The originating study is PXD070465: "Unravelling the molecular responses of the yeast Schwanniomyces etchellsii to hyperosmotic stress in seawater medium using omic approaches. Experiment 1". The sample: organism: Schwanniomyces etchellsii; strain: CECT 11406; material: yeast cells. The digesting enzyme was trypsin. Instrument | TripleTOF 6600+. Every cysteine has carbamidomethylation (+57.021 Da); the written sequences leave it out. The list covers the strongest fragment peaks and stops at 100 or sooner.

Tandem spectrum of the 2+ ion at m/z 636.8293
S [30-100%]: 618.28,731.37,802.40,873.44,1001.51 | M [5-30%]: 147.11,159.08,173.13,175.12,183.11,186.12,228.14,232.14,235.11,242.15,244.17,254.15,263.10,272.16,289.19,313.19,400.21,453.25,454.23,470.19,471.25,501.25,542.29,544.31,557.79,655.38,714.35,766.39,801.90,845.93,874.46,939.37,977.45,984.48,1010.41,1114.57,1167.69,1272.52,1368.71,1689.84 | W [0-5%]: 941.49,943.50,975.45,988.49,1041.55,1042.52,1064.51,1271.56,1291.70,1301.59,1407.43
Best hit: SALQAALEQEGR
Reliability: firm
Formula: C52H89N17O20
Monoisotopic mass: 1271.6470 Da
Mass error: -2.3 ppm
Observed mass: 1271.644 Da
Order taken from the database: S1-A2, E8-E10
Matched peaks:
y1: 175.12
y2: 232.14
int. LQ: 242.15
a3: 244.17
b3-H2O: 254.15
b3: 272.16
int. ALQ: 313.19
b4: 400.21
b5-H2O: 453.25
b5-NH3: 454.23
b5: 471.25
y9 2+: 501.25
b6: 542.29
y10 2+: 557.79
y5: 618.28
b7: 655.38
y6-NH3: 714.35
y6: 731.37
y7: 802.40
y8: 873.44
y9-NH3: 984.48
y9: 1001.51
y10: 1114.57